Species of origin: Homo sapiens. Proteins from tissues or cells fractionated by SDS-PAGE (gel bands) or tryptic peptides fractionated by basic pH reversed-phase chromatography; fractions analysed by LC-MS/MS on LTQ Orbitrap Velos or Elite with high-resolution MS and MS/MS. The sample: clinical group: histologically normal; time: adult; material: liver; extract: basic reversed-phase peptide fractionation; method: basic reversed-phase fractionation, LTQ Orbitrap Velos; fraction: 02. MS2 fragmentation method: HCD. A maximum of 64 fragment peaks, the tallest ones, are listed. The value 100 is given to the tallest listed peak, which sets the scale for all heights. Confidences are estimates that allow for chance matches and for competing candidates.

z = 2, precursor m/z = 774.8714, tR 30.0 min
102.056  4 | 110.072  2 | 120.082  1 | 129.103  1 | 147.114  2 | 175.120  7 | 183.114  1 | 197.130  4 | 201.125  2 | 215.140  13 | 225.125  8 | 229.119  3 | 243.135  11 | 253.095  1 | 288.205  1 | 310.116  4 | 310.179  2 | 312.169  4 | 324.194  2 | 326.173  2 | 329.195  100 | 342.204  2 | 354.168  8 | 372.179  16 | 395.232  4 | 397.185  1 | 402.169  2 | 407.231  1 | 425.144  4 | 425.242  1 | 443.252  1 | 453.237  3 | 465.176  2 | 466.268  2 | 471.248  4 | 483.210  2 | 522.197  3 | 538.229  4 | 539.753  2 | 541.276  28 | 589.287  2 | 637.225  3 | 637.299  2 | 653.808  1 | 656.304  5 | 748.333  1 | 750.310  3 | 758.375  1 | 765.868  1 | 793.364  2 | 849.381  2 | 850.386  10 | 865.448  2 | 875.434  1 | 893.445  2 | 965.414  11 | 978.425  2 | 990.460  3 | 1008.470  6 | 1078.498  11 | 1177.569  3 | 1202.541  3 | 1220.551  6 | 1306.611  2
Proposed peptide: ELEVLDGHDPDPGR - confident, 99%
Theoretical neutral mass: 1547.7216 Da
Error: +4.3 ppm
Bond coverage: 10 of 13
Neutral mass: 1547.728 Da
Residues whose order the peaks leave open: E1-L2, P10-D11, P12-G13
Fragment assignments: 102.056 (a1+); 110.072 (immonium H); 175.120 (y1+); 201.125 (internal EV-CO); 215.140 (a2+); 225.125 (b2-H2O+); 229.119 (internal EV); 243.135 (b2+); 253.095 (internal HD); 310.116 (internal DGH); 312.169 (y3-NH3+); 324.194 (internal LEV-H2O); 329.195 (y3+); 342.204 (internal LEV); 354.168 (b3-H2O+); 372.179 (b3+); 397.185 (y7++); 425.144 (internal DGHD); 443.252 (a4+); 453.237 (b4-H2O+); 465.176 (internal HDPD); 471.248 (b4+); 483.210 (y9++); 539.753 (y10++); 541.276 (y5+); 589.287 (y11++); 653.808 (y12++); 656.304 (y6+); 765.868 (p-H2O++); 793.364 (y7+); 850.386 (y8+); 865.448 (a8+); 875.434 (b8-H2O+); 893.445 (b8+); 965.414 (y9+); 990.460 (b9-H2O+); 1008.470 (b9+); 1078.498 (y10+); 1177.569 (y11+); 1202.541 (b11-H2O+); 1220.551 (b11+); 1306.611 (y12+)